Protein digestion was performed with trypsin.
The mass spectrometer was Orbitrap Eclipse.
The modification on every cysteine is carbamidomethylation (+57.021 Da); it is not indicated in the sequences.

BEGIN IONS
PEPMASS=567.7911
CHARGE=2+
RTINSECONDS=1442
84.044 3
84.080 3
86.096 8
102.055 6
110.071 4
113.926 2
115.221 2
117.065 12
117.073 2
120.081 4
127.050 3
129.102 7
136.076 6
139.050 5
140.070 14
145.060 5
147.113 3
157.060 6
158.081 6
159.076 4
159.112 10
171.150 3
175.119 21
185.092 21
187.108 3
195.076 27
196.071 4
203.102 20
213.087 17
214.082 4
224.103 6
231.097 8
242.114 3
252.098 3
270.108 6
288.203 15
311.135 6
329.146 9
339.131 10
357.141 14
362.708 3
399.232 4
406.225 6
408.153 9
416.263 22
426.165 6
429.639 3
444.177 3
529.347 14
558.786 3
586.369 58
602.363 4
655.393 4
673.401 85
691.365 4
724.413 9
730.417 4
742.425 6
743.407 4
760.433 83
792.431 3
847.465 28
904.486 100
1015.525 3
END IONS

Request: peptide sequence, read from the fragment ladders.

Converting the precursor at m/z 567.7911 (2+) to neutral mass gives 1133.568 Da.

y ions, from the C-terminus, starting at water plus a proton (19.018):
y1 175.119: +156.101 = R
y2 288.203: +113.084 = L/I
y3 416.263: +128.060 = Q
y4 529.347: +113.084 = L/I
y5 586.369: +57.022 = G
y6 673.401: +87.032 = S
y7 760.433: +87.032 = S
y8 847.465: +87.032 = S
y9 904.486: +57.021 = G
End of the y ladder to MH+: 230.09 = a gap (could be E + T, or M + V, in either order)

These singly charged ions give only part of the sequence: {230.09}GSSSGLQLR. Read L as L or I.

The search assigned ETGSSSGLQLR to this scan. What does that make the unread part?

- ET: calculated 230.090, observed 230.09
Its calculated mass is 1133.568 Da, and the precursor gives 1133.568.

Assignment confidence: 99%
Ions assigned: 84.044: E-H2O immonium | 86.096: L/I immonium | 102.055: a1+ | 117.065: GS-CO internal | 127.050: GS-H2O internal | 145.060: GS internal | 159.076: TG internal | 175.119: y1+ | 203.102: a2+ | 213.087: b2-H2O+ | 231.097: b2+ | 270.108: b3-H2O+ | 288.203: y2+ | 357.141: b4-H2O+ | 399.232: y3-NH3+ | 416.263: y3+ | 444.177: b5-H2O+ | 529.347: y4+ | 558.786: precursor-H2O++ | 586.369: y5+ | 655.393: y6-H2O+ | 673.401: y6+ | 742.425: y7-H2O+ | 743.407: y7-NH3+ | 760.433: y7+ | 847.465: y8+ | 904.486: y9+